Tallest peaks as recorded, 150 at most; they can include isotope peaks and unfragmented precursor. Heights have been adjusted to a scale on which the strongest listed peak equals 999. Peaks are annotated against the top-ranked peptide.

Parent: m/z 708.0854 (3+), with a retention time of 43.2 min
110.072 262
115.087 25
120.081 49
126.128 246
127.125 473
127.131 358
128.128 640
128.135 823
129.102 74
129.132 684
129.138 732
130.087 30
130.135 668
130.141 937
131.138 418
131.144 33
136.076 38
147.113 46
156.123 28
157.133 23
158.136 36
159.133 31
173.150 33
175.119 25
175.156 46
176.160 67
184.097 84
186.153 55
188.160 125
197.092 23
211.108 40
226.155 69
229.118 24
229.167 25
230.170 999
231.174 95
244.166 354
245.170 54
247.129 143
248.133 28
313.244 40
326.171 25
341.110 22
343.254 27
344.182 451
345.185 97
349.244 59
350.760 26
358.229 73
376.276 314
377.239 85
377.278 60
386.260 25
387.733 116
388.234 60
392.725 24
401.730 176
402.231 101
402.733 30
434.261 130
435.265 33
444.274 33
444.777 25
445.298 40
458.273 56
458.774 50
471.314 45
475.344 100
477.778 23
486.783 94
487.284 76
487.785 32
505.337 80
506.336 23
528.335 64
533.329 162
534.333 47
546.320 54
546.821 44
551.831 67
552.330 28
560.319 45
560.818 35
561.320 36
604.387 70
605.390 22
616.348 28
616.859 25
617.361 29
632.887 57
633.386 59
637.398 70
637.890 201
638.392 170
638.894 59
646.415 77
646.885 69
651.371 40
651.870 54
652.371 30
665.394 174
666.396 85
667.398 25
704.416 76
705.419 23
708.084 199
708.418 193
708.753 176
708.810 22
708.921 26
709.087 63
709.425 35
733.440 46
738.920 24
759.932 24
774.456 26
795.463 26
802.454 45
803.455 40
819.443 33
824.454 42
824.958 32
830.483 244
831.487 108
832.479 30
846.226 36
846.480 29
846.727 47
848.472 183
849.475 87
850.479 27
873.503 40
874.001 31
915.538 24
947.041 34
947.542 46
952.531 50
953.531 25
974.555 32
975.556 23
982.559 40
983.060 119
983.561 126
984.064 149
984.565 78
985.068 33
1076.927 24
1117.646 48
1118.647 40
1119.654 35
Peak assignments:
- 376.276: y1
- 475.344: y2
- 604.387: y3
- 830.483: y5
- 637.890: y7²⁺
- 738.920: y9²⁺
- 795.463: y10²⁺
- 873.503: y12²⁺
- 377.239: b1
- 434.261: b2
- 533.329: b3
- 646.415: b4
- 733.440: b5
- 848.472: b6
- 646.885: b8²⁺
- 759.932: b10²⁺
- 824.454: b11²⁺
- 349.244: a1
- 505.337: a3
- 708.084: precursor³⁺
- 120.081: imm(F)
- 230.170: cleaved tag
- 126.128: tag reporter
- 127.125: tag reporter
- 127.131: tag reporter
- 128.128: tag reporter
- 128.135: tag reporter
- 129.132: tag reporter
- 129.138: tag reporter
- 130.135: tag reporter
- 130.141: tag reporter
- 131.138: tag reporter
- 131.144: tag reporter
- 231.174: cleaved tag iso1
- 377.278: y1 iso1
- 435.265: b2 iso1
- 506.336: a3 iso1
- 534.333: b3 iso1
- 605.390: y3 iso1
- 638.392: y7²⁺ iso1
- 638.894: y7²⁺ iso2
- 708.418: precursor³⁺ iso1
- 708.753: precursor³⁺ iso2
- 709.087: precursor³⁺ iso3
- 824.958: b11²⁺ iso1
- 831.487: y5 iso1
- 849.475: b6 iso1
- 850.479: b6 iso2
- 874.001: y12²⁺ iso1
Candidates:
1. [+229.1629]-FGVLSDSK[+229.1629]PEEVK[+229.1629] (confidence 99%)
Molecular formula: C88[13C]12H163N18[15N]3O28; Matched intensity: 64%; Bonds covered: 10 of 12; Species: Mus musculus; Observed mass: 2121.234 Da

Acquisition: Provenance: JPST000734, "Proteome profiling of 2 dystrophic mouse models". Organism(s): Mus musculus. Conditions of this sample: strain: C57BL/6 background; material: tibialis anterior muscle; health: mixed: healthy and Duchenne muscular dystrophy models; time: 16 weeks of age; multiplexed genotypes: wild type, mdx, mdx52 (3 mice each); fraction: IEF fraction 64. enzyme=trypsin. Data were collected with HCD fragmentation on Q Exactive.